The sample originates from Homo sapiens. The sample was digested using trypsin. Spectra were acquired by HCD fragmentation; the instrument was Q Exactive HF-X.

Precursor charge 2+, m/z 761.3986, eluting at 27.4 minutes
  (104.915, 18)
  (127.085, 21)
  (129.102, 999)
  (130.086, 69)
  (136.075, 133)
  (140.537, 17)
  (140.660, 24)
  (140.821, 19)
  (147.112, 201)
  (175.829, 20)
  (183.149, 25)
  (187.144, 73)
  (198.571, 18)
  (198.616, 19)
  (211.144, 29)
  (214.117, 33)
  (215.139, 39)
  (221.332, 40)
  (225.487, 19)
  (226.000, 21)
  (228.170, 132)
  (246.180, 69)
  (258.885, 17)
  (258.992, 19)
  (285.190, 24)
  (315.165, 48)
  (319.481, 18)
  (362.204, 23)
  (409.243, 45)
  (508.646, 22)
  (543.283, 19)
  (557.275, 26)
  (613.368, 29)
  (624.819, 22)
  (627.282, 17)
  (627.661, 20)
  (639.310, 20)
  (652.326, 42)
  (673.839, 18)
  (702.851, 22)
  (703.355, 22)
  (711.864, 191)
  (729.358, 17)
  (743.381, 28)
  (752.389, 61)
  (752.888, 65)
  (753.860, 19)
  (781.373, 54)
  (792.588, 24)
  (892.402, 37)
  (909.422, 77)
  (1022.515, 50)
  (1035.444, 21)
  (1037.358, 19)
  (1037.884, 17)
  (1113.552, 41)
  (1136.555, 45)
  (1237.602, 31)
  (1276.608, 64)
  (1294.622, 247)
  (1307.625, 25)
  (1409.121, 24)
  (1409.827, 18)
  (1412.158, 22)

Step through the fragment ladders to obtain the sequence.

Taking the precursor at m/z 761.3986 with its charge of 2+, we get a neutral mass of 1520.783 Da.

y series, read from the C-terminus, beginning at water plus a proton (19.018):
y1 147.112: +128.094 = K
y2 246.180: +99.068 = V
y3 409.243: +163.063 = Y
y5 652.326: +243.083 = a gap, perhaps D + Q, or E + N, or G + W
y6 781.373: +129.047 = E
y7 909.422: +128.049 = Q
y8 1022.515: +113.093 = L/I
y9 1136.555: +114.040 = N
y10 1237.602: +101.047 = T
y11 1294.622: +57.020 = G
Last y ion to whole peptide (MH+): 227.17 = a gap, perhaps K + V

Series: b; read from: N-terminus; start: a proton (1.007):
b2 228.170: +227.163 = a gap, perhaps K + V
b3 285.190: +57.020 = G
b(n) 613.368: +328.178 = residues left unassigned
b(n) 1113.552: +500.184 = residues left unassigned
b(n) 1276.608: +163.056 = Y
Mass difference, last b ion to MH+ minus H2O: 227.17 = a gap, perhaps K + V

Result: {227.163}GTNLQE{243.083}YVK, incomplete where a mass is shown. Read L as L or I.

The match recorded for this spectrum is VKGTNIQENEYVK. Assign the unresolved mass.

VK weighs 227.163, for the gap of 227.163.
NE weighs 243.086, for the gap of 243.083.
Peptide mass: 1520.783 Da (calculated).

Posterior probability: 0.99
Annotated peaks: 129.102 is y1-H2O | 130.086 is y1-NH3 | 136.075 is imm(Y) | 147.112 is y1 | 211.144 is b2-NH3 | 228.170 is b2 | 246.180 is y2 | 285.190 is b3 | 409.243 is y3 | 557.275 is b10^2 | 613.368 is b6 | 639.310 is y11-NH3^2 | 652.326 is y5 | 702.851 is y12-H2O^2 | 703.355 is y12-NH3^2 | 711.864 is y12^2 | 752.389 is p-H2O^2 | 752.888 is p-NH3^2 | 781.373 is y6 | 892.402 is y7-NH3 | 909.422 is y7 | 1022.515 is y8 | 1113.552 is b10 | 1136.555 is y9 | 1237.602 is y10 | 1276.608 is b11 | 1294.622 is y11